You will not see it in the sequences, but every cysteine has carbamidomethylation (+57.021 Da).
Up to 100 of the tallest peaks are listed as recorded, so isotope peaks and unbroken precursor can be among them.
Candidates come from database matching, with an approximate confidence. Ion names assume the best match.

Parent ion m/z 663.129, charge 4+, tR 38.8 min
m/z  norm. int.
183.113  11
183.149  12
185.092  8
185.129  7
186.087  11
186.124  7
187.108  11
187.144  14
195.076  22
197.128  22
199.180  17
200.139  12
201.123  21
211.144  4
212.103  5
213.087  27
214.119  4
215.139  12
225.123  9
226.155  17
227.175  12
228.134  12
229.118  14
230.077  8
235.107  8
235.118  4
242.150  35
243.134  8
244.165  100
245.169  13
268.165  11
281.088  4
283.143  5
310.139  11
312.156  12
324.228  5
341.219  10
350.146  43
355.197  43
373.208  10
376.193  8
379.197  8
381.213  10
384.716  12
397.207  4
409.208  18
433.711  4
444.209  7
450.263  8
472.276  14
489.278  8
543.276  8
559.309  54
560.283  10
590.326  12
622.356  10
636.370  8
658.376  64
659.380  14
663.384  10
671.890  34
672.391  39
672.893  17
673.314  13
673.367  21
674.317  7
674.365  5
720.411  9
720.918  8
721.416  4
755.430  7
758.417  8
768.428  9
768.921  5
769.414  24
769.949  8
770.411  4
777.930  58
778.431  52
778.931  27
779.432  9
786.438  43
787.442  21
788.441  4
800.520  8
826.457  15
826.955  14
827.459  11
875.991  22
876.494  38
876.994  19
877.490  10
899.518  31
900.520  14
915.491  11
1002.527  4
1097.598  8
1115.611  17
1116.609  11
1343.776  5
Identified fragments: [(244.17, "y2 +PK"), (373.21, "y3 +E"), (187.11, "y3++"), (472.28, "y4 +V"), (559.31, "y5 +S"), (658.38, "y6 +V"), (899.52, "y8 +IQ"), (450.26, "y8++"), (213.09, "b2 +PD"), (350.15, "b3 +H"), (560.28, "b5 +PL"), (673.37, "b6 +I"), (915.49, "b8 +LE"), (1002.53, "b9 +S"), (1115.61, "b10 +L"), (622.36, "b11++ +K"), (671.89, "b12++ +V"), (720.41, "b13++ +P"), (777.93, "b14++ +D"), (826.46, "b15++ +P"), (875.99, "b16++ +V"), (226.16, "y2-H2O"), (355.20, "y3-H2O"), (769.41, "y7-NH3"), (384.72, "y7-H2O++"), (195.08, "b2-H2O"), (1097.60, "b10-H2O"), (185.09, "a2"), (183.11, "internal SL-H2O"), (183.15, "internal PL-CO"), (197.13, "internal VP"), (199.18, "internal LI-CO"), (200.14, "internal QV-CO"), (201.12, "internal SL"), (211.14, "internal PL"), (215.14, "internal LE-CO"), (225.12, "internal LE-H2O"), (227.18, "internal LI"), (228.13, "internal QV"), (229.12, "internal VE"), (235.12, "internal HP"), (242.15, "internal IQ"), (243.13, "internal LE"), (310.14, "internal PDP"), (312.16, "internal VPD"), (324.23, "internal PLI"), (341.22, "internal VIQ"), (409.21, "internal VPDP"), (245.17, "y2 M+1"), (659.38, "y6 M+1"), (672.39, "b12++ M+1"), (672.89, "b12++ M+2"), (674.37, "b6 M+1"), (720.92, "b13++ M+1"), (721.42, "b13++ M+2"), (770.41, "y7-NH3 M+1"), (778.43, "b14++ M+1"), (778.93, "b14++ M+2"), (779.43, "b14++ M+3"), (826.96, "b15++ M+1"), (827.46, "b15++ M+2"), (876.49, "b16++ M+1"), (876.99, "b16++ M+2"), (877.49, "b16++ M+3"), (900.52, "y8 M+1"), (1116.61, "b10 M+1")]
Top hit: PDHPLILESLKVPDPVIQVSVEPK - 0.99
Calculated mass: 2648.4789 Da; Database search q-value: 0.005; Termini: one end was not made by the enzyme

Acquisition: Cleaved with trypsin. Mass spectrometer Q Exactive, fragmentation HCD.